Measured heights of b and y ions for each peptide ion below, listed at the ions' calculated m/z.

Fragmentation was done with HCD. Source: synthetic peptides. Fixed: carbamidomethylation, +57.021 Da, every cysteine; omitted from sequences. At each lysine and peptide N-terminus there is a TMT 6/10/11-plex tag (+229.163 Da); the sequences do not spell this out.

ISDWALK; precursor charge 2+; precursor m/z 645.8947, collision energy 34
343.254 41 b1
376.276 38 y1
430.286 13 b2
489.360 28 y2
545.313 100 b3
560.397 26 y3
731.393 17 b4
746.476 78 y4
802.430 26 b5
861.503 12 y5
915.514 19 b6
948.535 58 y6

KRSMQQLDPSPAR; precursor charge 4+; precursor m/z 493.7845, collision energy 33
172.108 1 y3^2+
175.119 9 y1
264.150 9 y5^2+
294.218 1 b1^2+
343.209 10 y3
363.892 3 b5^3+
406.578 18 b6^3+
430.241 5 y4
444.272 9 b7^3+
482.615 100 b8^3+
514.966 1 b9^3+
527.294 53 y5
543.976 3 b10^3+
545.334 3 b5^2+
609.363 13 b6^2+
642.321 5 y6
665.905 2 b7^2+
723.419 16 b8^2+
755.405 1 y7
815.461 1 b10^2+

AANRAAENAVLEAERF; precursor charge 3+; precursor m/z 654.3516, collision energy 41
166.086 16 y1
226.119 8 y3^2+
301.207 30 b1
321.698 30 b4^2+
322.187 46 y2
326.158 1 y5^2+
357.216 3 b5^2+
372.244 31 b2
392.735 6 b6^2+
451.230 5 y3
457.256 27 b7^2+
486.287 18 b3
514.278 62 b8^2+
522.267 41 y4
549.796 100 b9^2+
599.331 89 b10^2+
642.388 5 b4
651.310 17 y5
655.873 36 b11^2+
720.394 34 b12^2+
755.912 8 b13^2+
764.394 32 y6
820.434 7 b14^2+
830.924 9 y15^2+
863.462 14 y7
913.505 4 b7
934.499 9 y8
1027.548 3 b8
1048.542 9 y9
1098.585 5 b9
1177.585 5 y10
1197.654 4 b10
1248.622 6 y11
1319.659 6 y12

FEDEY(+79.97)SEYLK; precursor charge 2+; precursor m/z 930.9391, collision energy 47
376.276 68 y1
377.239 50 b1
489.360 24 y2
506.281 36 b2
621.308 100 b3
652.423 13 y3
750.351 36 b4
781.466 2 y4
868.498 5 y5
993.380 9 b5
1080.412 5 b6
1209.455 4 b7

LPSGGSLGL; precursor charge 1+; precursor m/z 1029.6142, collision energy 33
302.207 2 y3
343.254 73 b1
440.307 4 b2
503.282 2 y6
527.339 8 b3
584.361 6 b4
590.314 3 y7
641.382 8 b5
687.367 100 y8
728.414 14 b6
841.498 10 b7
898.520 8 b8

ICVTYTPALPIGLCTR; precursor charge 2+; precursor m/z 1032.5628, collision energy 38
175.119 42 y1
343.254 100 b1
503.285 61 b2
549.281 14 y4
602.353 28 b3
606.303 7 y5
703.401 36 b4
816.440 28 y7
866.464 20 b5
929.524 6 y8
967.512 37 b6
1097.614 41 y10
1135.602 17 b8
1198.661 19 y11
1248.686 9 b9
1361.725 11 y12
1462.772 15 y13
1721.871 10 y15

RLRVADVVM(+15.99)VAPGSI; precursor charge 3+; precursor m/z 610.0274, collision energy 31
132.102 5 y1
219.134 10 y2
276.155 3 y3
373.208 58 y4
444.245 4 y5
470.798 9 b6^2+
520.332 1 b7^2+
543.314 1 y6
569.867 4 b8^2+
643.384 21 b9^2+
692.918 30 b10^2+
728.437 100 b11^2+
805.474 9 b13^2+
848.990 5 b14^2+

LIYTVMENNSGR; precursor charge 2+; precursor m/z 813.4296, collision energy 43
175.119 31 y1
232.140 10 y2
319.172 11 y3
343.254 100 b1
433.215 10 y4
456.338 42 b2
547.258 24 y5
619.402 28 b3
676.301 7 y6
720.449 34 b4
807.341 8 y7
819.518 13 b5
906.410 7 y8
950.558 7 b6
1007.457 9 y9
1170.521 14 y10
1283.605 12 y11
1451.740 3 b11

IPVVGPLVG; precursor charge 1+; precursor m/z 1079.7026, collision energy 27
343.254 67 b1
385.245 8 y4
440.307 5 b2
442.266 10 y5
539.375 46 b3
541.334 11 y6
638.444 82 b4
695.465 39 b5
737.456 100 y8
792.518 1 b6
905.602 16 b7
1004.671 45 b8